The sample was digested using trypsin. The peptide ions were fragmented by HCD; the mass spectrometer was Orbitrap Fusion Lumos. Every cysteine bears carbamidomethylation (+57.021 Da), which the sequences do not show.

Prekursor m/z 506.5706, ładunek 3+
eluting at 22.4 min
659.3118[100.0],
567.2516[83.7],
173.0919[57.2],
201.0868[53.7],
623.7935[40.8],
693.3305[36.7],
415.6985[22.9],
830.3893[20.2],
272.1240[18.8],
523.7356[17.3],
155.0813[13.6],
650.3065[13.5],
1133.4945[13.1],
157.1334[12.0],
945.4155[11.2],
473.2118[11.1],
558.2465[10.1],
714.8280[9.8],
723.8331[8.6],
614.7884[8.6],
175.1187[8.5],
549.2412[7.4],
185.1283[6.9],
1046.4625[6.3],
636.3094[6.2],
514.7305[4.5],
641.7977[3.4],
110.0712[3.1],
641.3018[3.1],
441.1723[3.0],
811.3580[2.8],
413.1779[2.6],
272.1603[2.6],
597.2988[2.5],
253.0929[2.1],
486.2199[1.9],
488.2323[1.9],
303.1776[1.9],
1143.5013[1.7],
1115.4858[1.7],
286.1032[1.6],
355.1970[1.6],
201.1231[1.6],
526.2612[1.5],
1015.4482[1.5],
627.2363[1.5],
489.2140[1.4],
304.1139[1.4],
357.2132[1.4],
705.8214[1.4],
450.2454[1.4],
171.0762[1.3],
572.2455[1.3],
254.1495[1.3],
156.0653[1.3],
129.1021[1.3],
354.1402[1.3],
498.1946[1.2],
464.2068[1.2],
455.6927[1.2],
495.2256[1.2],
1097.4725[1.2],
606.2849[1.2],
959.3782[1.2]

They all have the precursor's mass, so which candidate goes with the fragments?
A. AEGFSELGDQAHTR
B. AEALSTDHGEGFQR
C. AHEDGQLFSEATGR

B
Number of matched b and y ions: 4 for A, 18 for B and 2 for C.

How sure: secure, 99%
Assignments: y1+ = 175.1187, y2+ = 303.1776, y3+ = 450.2454, y5+ = 636.3094, y6+ = 693.3305, y7+ = 830.3893, y7++ = 415.6985, y8+ = 945.4155, y8++ = 473.2118, y9+ = 1046.4625, y9++ = 523.7356, y10+ = 1133.4945, y10++ = 567.2516, y11++ = 623.7935, y12++ = 659.3118, y13++ = 723.8331, b2+ = 201.0868, b3+ = 272.1240, y8-H2O++ = 464.2068, y9-H2O++ = 514.7305, y10-H2O+ = 1115.4858, y10-H2O++ = 558.2465, y11-H2O++ = 614.7884, y12-H2O++ = 650.3065, y13-H2O++ = 714.8280, a2+ = 173.0919, int. AL-CO = 157.1334, int. AL = 185.1283, int. LS = 201.1231, int. DH = 253.0929, int. ALS-H2O = 254.1495, int. ALS = 272.1603, int. STD-H2O = 286.1032, int. STD = 304.1139, int. TDH = 354.1402, int. STDH = 441.1723, Imm-H = 110.0712